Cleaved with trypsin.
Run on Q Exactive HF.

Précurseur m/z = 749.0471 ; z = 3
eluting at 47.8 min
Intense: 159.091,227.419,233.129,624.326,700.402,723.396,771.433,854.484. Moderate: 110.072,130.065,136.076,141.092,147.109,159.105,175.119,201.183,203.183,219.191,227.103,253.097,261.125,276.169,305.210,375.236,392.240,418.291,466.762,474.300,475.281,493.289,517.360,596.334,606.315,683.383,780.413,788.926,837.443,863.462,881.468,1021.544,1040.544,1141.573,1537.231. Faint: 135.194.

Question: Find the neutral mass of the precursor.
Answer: Mass (neutral) 2244.119 Da, computed as (m/z − 1.00728) × 3.

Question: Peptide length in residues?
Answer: 17 residues long.

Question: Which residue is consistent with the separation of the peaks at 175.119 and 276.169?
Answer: The observed gap, 101.050, agrees with the residue mass of threonine (T), 101.048.

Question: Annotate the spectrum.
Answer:
| m/z | ion |
|---|---|
| 136.076 | Y immonium |
| 159.091 | W immonium |
| 175.119 | y1 |
| 227.103 | internal PE |
| 276.169 | y2 |
| 305.210 | tag ion |
| 375.236 | y3 |
| 392.240 | b1 |
| 474.300 | y4 |
| 475.281 | b2-H2O |
| 493.289 | b2 |
| 596.334 | a3 |
| 606.315 | b3-H2O |
| 624.326 | b3 |
| 683.383 | y6-NH3 |
| 700.402 | y6 |
| 723.396 | b4 |
| 771.433 | y7 |
| 780.413 | b5 |
| 863.462 | b6-H2O |
| 881.468 | b6 |
| 1040.544 | y9-CH4SO |
| 1141.573 | b8 |

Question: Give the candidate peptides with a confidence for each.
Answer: (itraq8)-STMVGTPYWM(ox)APEVVTR
Assignment confidence: 0.99

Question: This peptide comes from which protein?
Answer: non-specific serine/threonine protein kinase (A0A8C2RXB9), residues 443 to 459 (shared; other genes: 8).

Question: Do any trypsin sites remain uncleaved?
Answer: None were missed.

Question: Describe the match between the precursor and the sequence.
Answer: Compared with the calculated m/z (749.0481), the error amounts to -1.4 ppm.

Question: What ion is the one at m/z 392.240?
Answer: m/z: 392.240 | Ion: b1 | Description: the first residue (S), charge 1+